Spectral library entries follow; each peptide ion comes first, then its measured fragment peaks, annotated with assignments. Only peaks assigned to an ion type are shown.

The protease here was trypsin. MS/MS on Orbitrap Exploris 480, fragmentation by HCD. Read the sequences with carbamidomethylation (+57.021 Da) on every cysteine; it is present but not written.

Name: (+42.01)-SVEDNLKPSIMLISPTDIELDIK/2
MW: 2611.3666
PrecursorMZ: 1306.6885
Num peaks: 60
129.102 51 y1-H2O
130.086 11 y1-NH3
147.113 25 y1
200.139 5 internal NL-CO
201.123 8 a2
211.107 42 b2-H2O
228.135 5 internal NL
229.118 30 b2
230.077 9 internal DN
242.186 13 y2-H2O
260.197 43 y2
298.175 7 internal PSI
314.134 13 internal PTD
340.150 5 b3-H2O
341.108 14 internal EDN-H2O
343.161 6 internal DNL
344.145 25 internal VED
358.161 53 b3
359.118 34 internal EDN
375.223 14 y3
401.165 10 internal SPTD
429.217 10 internal PSIM
455.172 9 b4-H2O
458.187 15 internal VEDN
471.245 5 internal DIEL
473.187 39 b4
488.307 17 y4
542.302 15 internal PSIML
556.257 9 internal PTDIE
559.233 7 a5
569.219 8 b5-H2O
570.204 6 b5-NH3
587.229 39 b5
617.351 16 y5
669.344 5 internal PTDIEL
683.285 9 b6-NH3
700.314 53 b6
730.434 19 y6
811.382 11 b7-NH3
845.461 7 y7
925.462 6 b8
957.032 11 y17++
1043.561 40 y9
1097.585 7 a10
1125.579 8 b10
1130.593 54 y10
1243.675 17 y11
1256.615 7 b11
1297.675 16 precursor-H2O++
1356.764 13 y12
1369.699 9 b12
1482.788 13 b13
1487.800 17 y13
1552.802 5 b14-NH3
1569.814 11 b14
1600.889 5 y14
1766.969 8 y16-H2O
1784.976 100 y16
1882.953 7 b17
1913.075 8 y17
Estimated confidence: confident, 99%

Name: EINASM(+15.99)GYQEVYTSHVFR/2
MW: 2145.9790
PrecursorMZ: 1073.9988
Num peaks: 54
136.076 7 imm(Y)
158.093 10 y1-NH3
175.119 41 y1
186.088 16 internal NA
215.139 32 a2
217.064 5 internal SM(+15.99)-H2O
225.123 16 b2-H2O
235.074 8 internal SM(+15.99)
243.133 15 b2
255.107 9 internal NAS-H2O
273.121 5 internal NAS
292.097 6 internal SM(+15.99)G
322.188 37 y2
339.166 57 b3-H2O
357.177 37 b3
368.128 4 internal M(+15.99)GY
410.204 20 b4-H2O
421.255 22 y3
428.216 16 b4
497.236 14 b5-H2O
498.217 5 b5-NH3
515.243 6 b5
541.293 4 y4-NH3
558.316 26 y4
644.273 7 b6-H2O
645.351 40 y5
701.296 7 b7-H2O
719.304 5 b7
743.362 4 y12++
743.857 5 y12++ iso1
746.394 53 y6
818.370 5 b8-CH4SO
860.397 9 y14++
882.374 5 b8
892.431 5 y7-NH3
895.914 5 y15++
909.458 100 y7
920.938 6 y16-CH4SO++
952.933 5 y16++
953.431 8 y16++ iso1
1008.528 55 y8
1064.994 7 precursor-H2O++
1065.491 15 precursor-NH3++
1137.568 60 y9
1247.628 8 y10-H2O
1248.605 16 y10-NH3
1265.628 83 y10
1428.699 25 y11
1429.699 25 y11 iso1
1468.689 11 y12-NH3
1485.713 85 y12
1568.751 28 y13-CH4SO
1632.752 17 y13
1701.779 5 y14-H2O
Estimated confidence: confident, 99%

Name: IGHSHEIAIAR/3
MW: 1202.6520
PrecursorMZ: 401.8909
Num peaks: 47
143.118 6 a2
157.134 7 internal IA-CO
158.093 6 y1-NH3
167.093 18 internal GH-CO
171.113 5 b2
175.119 40 y1
185.129 9 internal IA
195.088 46 internal GH
197.105 5 internal HS-CO
207.087 4 internal HS-H2O
225.099 24 internal HS
229.129 14 y2-NH3
246.156 23 y2
264.108 12 internal GHS-H2O
266.635 12 b5++
267.106 3 internal HE
282.120 16 internal GHS
331.156 28 b6++
345.192 6 y9+++
354.142 8 internal SHE
359.240 32 y3
364.199 10 y10+++
387.700 4 b7++
395.201 3 b4
405.232 15 y7++
419.179 7 internal GHSH
430.277 100 y4
439.746 4 y8-H2O++
448.750 18 y8++
491.199 6 internal HSHE
504.270 6 a5
508.277 11 y9-H2O++
514.251 4 b5-H2O
517.278 14 y9++
532.265 8 b5
536.787 10 y10-H2O++
543.361 43 y5
545.791 36 y10++
633.315 5 a6
643.297 3 b6-H2O
654.393 5 y6-H2O
661.304 20 b6
672.402 36 y6
809.461 40 y7
878.487 5 y8-H2O
879.480 4 y8-NH3
896.495 38 y8
Estimated confidence: confident, 99%

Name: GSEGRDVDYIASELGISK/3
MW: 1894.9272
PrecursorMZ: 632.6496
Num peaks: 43
129.102 25 y1-H2O
130.087 12 y1-NH3
136.076 93 imm(Y)
143.118 11 internal LG-CO
145.061 6 b2
147.113 18 y1
157.134 7 internal IA-CO
159.077 4 internal AS
171.113 6 internal LG
173.128 5 internal IS-CO
183.113 4 internal IS-H2O
185.129 10 internal IA
201.123 6 internal IS
215.140 6 internal EL-CO
216.135 8 y2-H2O
217.083 9 internal SE
234.144 27 y2
243.134 5 internal EL
258.144 4 internal GIS
270.109 6 internal ASE-H2O
288.121 4 internal ASE
330.167 6 internal SEL
347.227 7 y3
399.673 7 b8-H2O++
404.251 21 y4
408.678 4 b8++
481.209 4 b9-H2O++
490.210 8 b9++
517.334 23 y5
602.257 5 b6
646.376 12 y6
673.328 5 a7
701.318 5 b7
733.407 42 y7
786.437 7 y8-H2O
798.335 5 b8-H2O
804.446 83 y8
816.347 100 b8
917.543 4 y9
979.409 98 b9
1064.502 6 a10
1092.506 11 b10
1163.519 4 b11
Estimated confidence: confident, 99%